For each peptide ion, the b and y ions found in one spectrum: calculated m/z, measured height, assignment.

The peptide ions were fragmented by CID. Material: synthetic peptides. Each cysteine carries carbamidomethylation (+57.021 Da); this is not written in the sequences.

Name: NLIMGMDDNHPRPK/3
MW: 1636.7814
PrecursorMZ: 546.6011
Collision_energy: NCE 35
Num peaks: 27
228.134 9 b(2)
244.166 1 y(2)
249.163 1 y(4)++
317.693 1 y(5)++
341.218 18 b(3)
374.714 1 y(6)++
400.267 1 y(3)
432.228 1 y(7)++
472.259 3 b(4)
497.319 1 y(4)
529.280 5 b(5)
555.261 1 y(9)++
571.242 1 b(10)++
583.772 19 y(10)++
634.378 1 y(5)
649.292 69 y(11)++
660.321 1 b(6)
697.819 3 b(12)++
705.834 100 y(12)++
746.345 1 b(13)++
748.421 1 y(6)
762.377 1 y(13)++
775.348 1 b(7)
863.448 1 y(7)
890.375 1 b(8)
978.475 1 y(8)
1004.418 1 b(9)

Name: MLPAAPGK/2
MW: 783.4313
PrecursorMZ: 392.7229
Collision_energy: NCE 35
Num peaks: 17
147.113 1 y(1)
186.616 1 y(4)++
204.134 1 y(2)
222.134 1 y(5)++
245.132 61 b(2)
270.661 93 y(6)++
301.187 1 y(3)
327.203 1 y(7)++
342.185 1 b(3)
372.224 2 y(4)
413.222 1 b(4)
443.261 2 y(5)
484.259 1 b(5)
540.314 100 y(6)
581.312 1 b(6)
638.333 1 b(7)
653.398 2 y(7)

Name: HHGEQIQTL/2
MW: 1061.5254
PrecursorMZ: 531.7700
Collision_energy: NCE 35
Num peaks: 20
231.098 1 b(4)++
233.150 23 y(2)
275.125 5 b(2)
295.128 1 b(5)++
332.147 1 b(3)
351.670 3 b(6)++
361.208 8 y(3)
415.699 31 b(7)++
461.189 2 b(4)
463.241 1 y(8)++
466.223 100 b(8)++
474.292 3 y(4)
589.248 7 b(5)
602.351 1 y(5)
702.332 27 b(6)
731.393 1 y(6)
788.415 2 y(7)
830.390 47 b(7)
925.474 1 y(8)
931.438 1 b(8)

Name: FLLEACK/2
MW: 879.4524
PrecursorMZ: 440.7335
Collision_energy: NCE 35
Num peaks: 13
147.113 1 y(1)
261.160 37 b(2)
307.143 1 y(2)
310.657 2 y(5)++
367.199 1 y(6)++
374.244 5 b(3)
378.181 6 y(3)
503.286 3 b(4)
507.223 17 y(4)
574.324 1 b(5)
620.307 100 y(5)
733.391 4 y(6)
734.354 3 b(6)

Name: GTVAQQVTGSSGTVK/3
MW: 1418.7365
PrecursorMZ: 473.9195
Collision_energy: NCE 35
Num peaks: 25
147.113 12 y(1)
159.076 20 b(2)
246.145 5 y(5)++
246.181 5 y(2)
258.145 15 b(3)
289.661 5 y(6)++
318.172 9 y(7)++
329.182 28 b(4)
347.229 15 y(3)
368.695 10 y(8)++
404.250 18 y(4)
457.241 41 b(5)
482.259 8 y(10)++
491.282 16 y(5)
546.288 53 y(11)++
578.314 17 y(6)
581.807 43 y(12)++
585.299 35 b(6)
631.341 100 y(13)++
635.336 32 y(7)
684.367 20 b(7)
736.384 34 y(8)
785.415 6 b(8)
835.452 4 y(9)
842.437 5 b(9)

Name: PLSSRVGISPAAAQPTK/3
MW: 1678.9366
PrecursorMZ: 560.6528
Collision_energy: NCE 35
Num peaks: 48
173.110 1 y(3)++
211.144 4 b(2)
237.140 1 y(4)++
248.160 1 y(2)
271.158 1 b(5)++
298.176 1 b(3)
308.177 1 y(6)++
320.692 1 b(6)++
345.213 5 y(3)
349.203 2 b(7)++
385.208 1 b(4)
392.222 27 y(8)++
405.745 3 b(8)++
435.738 8 y(9)++
449.261 8 b(9)++
473.272 1 y(4)
492.280 1 y(10)++
497.788 2 b(10)++
520.790 1 y(11)++
533.306 5 b(11)++
541.309 1 b(5)
544.309 6 y(5)
568.825 1 b(12)++
570.325 1 y(12)++
604.343 2 b(13)++
615.346 9 y(6)
640.378 1 b(6)
648.375 1 y(13)++
668.373 3 b(14)++
686.383 6 y(7)
691.891 3 y(14)++
697.399 2 b(7)
716.899 1 b(15)++
735.407 100 y(15)++
767.423 1 b(16)++
783.436 20 y(8)
791.949 22 y(16)++
810.483 8 b(8)
870.468 4 y(9)
897.515 10 b(9)
983.552 1 y(10)
994.568 1 b(10)
1040.573 1 y(11)
1065.605 1 b(11)
1136.642 1 b(12)
1139.642 1 y(12)
1207.679 1 b(13)
1335.738 1 b(14)

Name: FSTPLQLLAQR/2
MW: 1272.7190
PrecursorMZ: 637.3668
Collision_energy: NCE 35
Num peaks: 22
235.108 2 b(2)
303.178 9 y(2)
336.155 4 b(3)
374.215 38 y(3)
421.266 2 y(7)++
433.208 1 b(4)
469.793 77 y(8)++
487.299 29 y(4)
520.317 93 y(9)++
546.292 5 b(5)
563.833 4 y(10)++
600.383 27 y(5)
674.351 10 b(6)
728.441 39 y(6)
787.435 6 b(7)
841.525 7 y(7)
900.519 15 b(8)
938.578 100 y(8)
971.556 5 b(9)
1039.626 12 y(9)
1099.615 9 b(10)
1126.658 2 y(10)

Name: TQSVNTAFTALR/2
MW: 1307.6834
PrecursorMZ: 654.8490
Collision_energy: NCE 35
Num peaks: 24
230.114 21 b(2)
288.203 4 y(2)
317.146 6 b(3)
359.240 7 y(3)
390.224 1 y(7)++
416.214 4 b(4)
460.288 18 y(4)
496.780 1 y(9)++
530.257 4 b(5)
540.296 1 y(10)++
604.325 2 y(11)++
607.356 25 y(5)
631.305 4 b(6)
678.393 16 y(6)
702.342 5 b(7)
779.441 14 y(7)
849.410 3 b(8)
893.484 50 y(8)
950.458 2 b(9)
992.552 18 y(9)
1021.495 2 b(10)
1079.584 100 y(10)
1134.579 4 b(11)
1207.643 1 y(11)

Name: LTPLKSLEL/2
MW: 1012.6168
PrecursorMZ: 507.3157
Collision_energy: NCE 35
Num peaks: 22
215.139 12 b(2)
261.145 1 y(2)
277.189 1 b(5)++
295.181 1 y(5)++
312.192 1 b(3)
320.705 1 b(6)++
351.723 1 y(6)++
374.229 1 y(3)
377.247 1 b(7)++
400.250 100 y(7)++
425.276 1 b(4)
441.768 2 b(8)++
450.774 1 y(8)++
461.261 1 y(4)
553.371 1 b(5)
589.356 1 y(5)
640.403 1 b(6)
702.440 1 y(6)
753.487 1 b(7)
799.492 36 y(7)
882.529 2 b(8)
900.540 1 y(8)